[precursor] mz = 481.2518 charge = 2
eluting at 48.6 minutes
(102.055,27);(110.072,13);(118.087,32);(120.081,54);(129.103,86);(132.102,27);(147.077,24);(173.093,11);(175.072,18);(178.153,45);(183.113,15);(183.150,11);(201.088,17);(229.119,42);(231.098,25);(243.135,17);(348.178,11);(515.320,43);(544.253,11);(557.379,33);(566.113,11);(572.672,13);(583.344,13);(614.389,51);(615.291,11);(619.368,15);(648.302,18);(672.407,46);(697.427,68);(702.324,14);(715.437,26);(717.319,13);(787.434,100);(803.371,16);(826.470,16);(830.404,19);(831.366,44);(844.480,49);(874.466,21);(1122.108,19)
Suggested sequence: SSDDGRVLI, almost certain, 99%
Modifications: none; Error: +1.5 ppm; Bond coverage: 6 of 8; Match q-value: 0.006
Ions assigned: 787.434 y7, 672.407 y6, 557.379 y5, 132.102 y1, 147.077 a2, 874.466 y8, 830.404 b8, 175.072 b2, 717.319 b7

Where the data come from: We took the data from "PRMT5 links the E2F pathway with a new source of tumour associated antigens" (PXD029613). The sample under study is from Homo sapiens. No enzymatic digestion preceded the measurement of these peptides. Acquired on Orbitrap Fusion Lumos.